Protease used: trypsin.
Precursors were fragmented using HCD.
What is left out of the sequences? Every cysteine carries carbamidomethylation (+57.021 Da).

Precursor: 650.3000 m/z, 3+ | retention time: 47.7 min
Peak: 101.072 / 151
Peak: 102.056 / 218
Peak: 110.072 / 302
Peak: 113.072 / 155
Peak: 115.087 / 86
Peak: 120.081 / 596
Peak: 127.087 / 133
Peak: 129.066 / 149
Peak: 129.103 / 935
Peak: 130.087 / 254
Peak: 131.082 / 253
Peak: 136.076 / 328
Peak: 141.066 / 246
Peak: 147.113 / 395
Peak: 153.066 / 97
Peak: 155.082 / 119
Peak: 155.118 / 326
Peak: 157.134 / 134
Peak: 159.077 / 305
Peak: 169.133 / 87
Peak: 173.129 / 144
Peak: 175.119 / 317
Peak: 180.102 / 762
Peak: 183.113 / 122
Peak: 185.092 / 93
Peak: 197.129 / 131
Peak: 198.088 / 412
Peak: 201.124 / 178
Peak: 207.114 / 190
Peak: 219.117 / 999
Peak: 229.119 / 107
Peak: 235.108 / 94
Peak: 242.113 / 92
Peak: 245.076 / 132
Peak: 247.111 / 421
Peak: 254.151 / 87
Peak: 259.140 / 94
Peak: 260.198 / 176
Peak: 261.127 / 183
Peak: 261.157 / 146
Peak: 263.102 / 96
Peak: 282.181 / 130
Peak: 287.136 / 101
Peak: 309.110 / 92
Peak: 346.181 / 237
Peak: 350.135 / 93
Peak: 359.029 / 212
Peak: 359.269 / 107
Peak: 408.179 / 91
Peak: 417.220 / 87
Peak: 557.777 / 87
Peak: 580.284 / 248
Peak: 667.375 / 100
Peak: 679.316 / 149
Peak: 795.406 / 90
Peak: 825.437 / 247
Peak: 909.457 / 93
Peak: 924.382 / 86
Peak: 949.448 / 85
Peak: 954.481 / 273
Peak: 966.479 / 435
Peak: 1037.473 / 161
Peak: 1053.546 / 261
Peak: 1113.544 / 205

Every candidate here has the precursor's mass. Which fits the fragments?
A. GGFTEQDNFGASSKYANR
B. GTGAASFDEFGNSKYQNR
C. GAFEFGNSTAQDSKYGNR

Best fit: B
In terms of matched b and y ions, the counts are 2 for A, 10 for B and 3 for C.

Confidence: high
Marked peaks: y(1) 175.12, y(3) 417.22, y(4) 580.28, y(6) 795.41, y(7) 909.46, y(8) 966.48, y(9) 1113.54, y(11)^2 679.32, b(2) 159.08, b(4) 287.14, y(5)-17^2 346.18, y(8)-17 949.45, b(2)-18 141.07, b(3)-18 198.09, a(2) 131.08, a(4) 259.14, internal-SFD 350.14, Imm-Q 101.07, Imm-E 102.06, Imm-F 120.08, Imm-Y 136.08